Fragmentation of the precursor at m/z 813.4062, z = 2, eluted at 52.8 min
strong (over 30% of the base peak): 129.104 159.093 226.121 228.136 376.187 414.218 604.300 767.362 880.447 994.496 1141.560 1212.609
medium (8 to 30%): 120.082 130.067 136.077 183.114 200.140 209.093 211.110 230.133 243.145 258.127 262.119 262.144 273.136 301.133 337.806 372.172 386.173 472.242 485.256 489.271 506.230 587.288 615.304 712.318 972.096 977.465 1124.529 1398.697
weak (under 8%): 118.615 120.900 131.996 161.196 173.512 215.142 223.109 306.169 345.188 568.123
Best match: LNWAFNLYDLNKD (prob. 70%); or LNWAFNLYDINKD (prob. 30%)
Annotation, assuming the first:
* 228.14 = b2
* 159.09 = W immonium
* 1141.56 = y9
* 767.36 = y6
* 414.22 = b3
* 1212.61 = y10
* 604.30 = y5
* 376.19 = y3
* 994.50 = y8
* 880.45 = y7
* 211.11 = b2-NH3
* 485.26 = b4
* 489.27 = y4
* 120.08 = F immonium
* 301.13 = internal NW
* 1398.70 = y11
* 258.13 = internal WA
* 262.14 = y2
* 1124.53 = y9-NH3
* 372.17 = internal NWA
* 472.24 = y4-NH3
* 977.47 = y8-NH3
* 506.23 = internal NLYD
* 262.12 = internal FN
* 615.30 = b5-NH3
* 136.08 = Y immonium
* 200.14 = a2
* 273.14 = internal NW-CO
* 230.13 = internal WA-CO

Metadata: The biological material was derived from Homo sapiens. Acquired with HCD fragmentation.